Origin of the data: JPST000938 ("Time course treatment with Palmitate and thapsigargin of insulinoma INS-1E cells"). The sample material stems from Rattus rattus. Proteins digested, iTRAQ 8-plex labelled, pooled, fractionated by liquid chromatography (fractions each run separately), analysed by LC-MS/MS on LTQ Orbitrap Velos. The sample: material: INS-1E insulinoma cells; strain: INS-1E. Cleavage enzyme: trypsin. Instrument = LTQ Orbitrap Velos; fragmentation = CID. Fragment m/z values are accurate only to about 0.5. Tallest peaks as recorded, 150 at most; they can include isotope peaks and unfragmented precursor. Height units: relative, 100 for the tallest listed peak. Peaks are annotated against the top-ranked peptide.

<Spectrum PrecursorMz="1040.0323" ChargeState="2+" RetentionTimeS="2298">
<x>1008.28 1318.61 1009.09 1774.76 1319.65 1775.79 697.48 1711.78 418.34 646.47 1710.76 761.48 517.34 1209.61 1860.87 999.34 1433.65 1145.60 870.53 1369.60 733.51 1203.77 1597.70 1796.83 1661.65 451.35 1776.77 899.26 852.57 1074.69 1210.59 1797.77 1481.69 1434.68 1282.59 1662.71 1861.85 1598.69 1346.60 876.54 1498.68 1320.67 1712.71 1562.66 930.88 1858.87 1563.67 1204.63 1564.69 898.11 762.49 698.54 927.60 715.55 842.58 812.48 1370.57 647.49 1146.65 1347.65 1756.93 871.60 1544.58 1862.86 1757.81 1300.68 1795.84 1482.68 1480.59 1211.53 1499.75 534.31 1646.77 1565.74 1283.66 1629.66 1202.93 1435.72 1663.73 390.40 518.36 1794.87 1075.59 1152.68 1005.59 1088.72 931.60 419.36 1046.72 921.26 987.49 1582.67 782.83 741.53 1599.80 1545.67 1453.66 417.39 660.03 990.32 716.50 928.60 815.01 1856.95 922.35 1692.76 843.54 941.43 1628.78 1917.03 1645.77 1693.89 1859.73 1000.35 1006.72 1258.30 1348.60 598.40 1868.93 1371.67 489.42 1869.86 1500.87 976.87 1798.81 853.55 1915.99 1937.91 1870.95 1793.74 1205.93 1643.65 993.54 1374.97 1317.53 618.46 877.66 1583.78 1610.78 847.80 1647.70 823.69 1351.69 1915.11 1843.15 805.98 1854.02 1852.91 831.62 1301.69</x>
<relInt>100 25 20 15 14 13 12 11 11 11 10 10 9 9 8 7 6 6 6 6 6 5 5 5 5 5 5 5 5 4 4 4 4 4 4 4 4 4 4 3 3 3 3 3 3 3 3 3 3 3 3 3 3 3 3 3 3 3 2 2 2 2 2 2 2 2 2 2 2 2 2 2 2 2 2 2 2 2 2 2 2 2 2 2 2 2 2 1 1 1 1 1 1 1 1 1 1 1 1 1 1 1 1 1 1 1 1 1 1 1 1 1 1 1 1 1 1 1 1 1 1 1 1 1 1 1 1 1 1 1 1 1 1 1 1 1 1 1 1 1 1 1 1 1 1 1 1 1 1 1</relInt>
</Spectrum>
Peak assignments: [(451.35, "y1"), (761.48, "y3"), (876.54, "y4"), (1209.61, "y7"), (1346.60, "y8"), (1433.65, "y9"), (1562.66, "y10"), (418.34, "b1"), (517.34, "b2"), (646.47, "b3"), (733.51, "b4"), (870.53, "b5"), (927.60, "b6"), (1074.69, "b7"), (1203.77, "b8"), (1318.61, "b9"), (1481.69, "b10"), (715.55, "b4-H2O"), (852.57, "b5-H2O"), (1300.68, "b9-H2O"), (842.58, "a5"), (419.36, "b1 isotope"), (518.36, "b2 isotope"), (647.49, "b3 isotope"), (716.50, "b4-H2O isotope"), (762.49, "y3 isotope"), (853.55, "b5-H2O isotope"), (871.60, "b5 isotope"), (877.66, "y4 isotope"), (928.60, "b6 isotope"), (1075.59, "b7 isotope"), (1204.63, "b8 isotope"), (1210.59, "y7 isotope"), (1301.69, "b9-H2O isotope"), (1319.65, "b9 isotope"), (1347.65, "y8 isotope"), (1434.68, "y9 isotope"), (1482.68, "b10 isotope"), (1563.67, "y10 isotope")]
Proposed sequence: (+304.21)-LVESHGFEDYM(+15.99)K(+304.21) - very strong
Mods: an iTRAQ 8-plex tag on the N-terminus, oxidation on M11 and an iTRAQ 8-plex tag on K12
Chemical formula: C79[13C]14H143N21[15N]2O28S
Calculated monoisotopic mass: 2078.0604 Da
Matched intensity: 32%
Precursor neutral mass: 2078.050 Da